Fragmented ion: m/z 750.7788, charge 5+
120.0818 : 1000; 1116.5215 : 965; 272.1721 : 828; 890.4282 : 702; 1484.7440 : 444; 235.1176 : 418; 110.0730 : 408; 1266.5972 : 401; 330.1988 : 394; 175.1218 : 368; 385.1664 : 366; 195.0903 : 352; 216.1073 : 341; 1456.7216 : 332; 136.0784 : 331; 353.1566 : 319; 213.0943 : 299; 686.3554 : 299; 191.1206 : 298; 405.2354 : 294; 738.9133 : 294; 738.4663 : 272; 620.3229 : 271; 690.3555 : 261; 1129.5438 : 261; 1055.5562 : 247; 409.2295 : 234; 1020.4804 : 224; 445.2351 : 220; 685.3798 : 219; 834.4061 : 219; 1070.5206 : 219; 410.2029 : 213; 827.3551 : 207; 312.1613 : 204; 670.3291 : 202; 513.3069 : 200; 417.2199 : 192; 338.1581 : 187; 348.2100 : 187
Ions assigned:
immonium H	110.0730
immonium F	120.0818
immonium Y	136.0784
y1	175.1218
int PH	235.1176
y2	272.1721
y3	409.2295
y7	890.4282
y9	1116.5215
y22^2	1266.5972
Peptide: LPHGLETNISREELLELGQAFANTPEGFNYHPR [tentative]
Measured neutral mass: 3748.858 Da

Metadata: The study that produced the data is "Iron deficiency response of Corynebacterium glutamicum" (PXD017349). In terms of species, the sample is from Corynebacterium glutamicum ATCC 13032. Sample conditions: strain: ATCC 13032; genotype: wild type; material: cells; medium: glucose minimal medium; time: late exponential phase; treatment: regular iron; dose: 36 µM iron. The digesting enzyme was trypsin. Tandem mass spectra were obtained on TripleTOF 6600.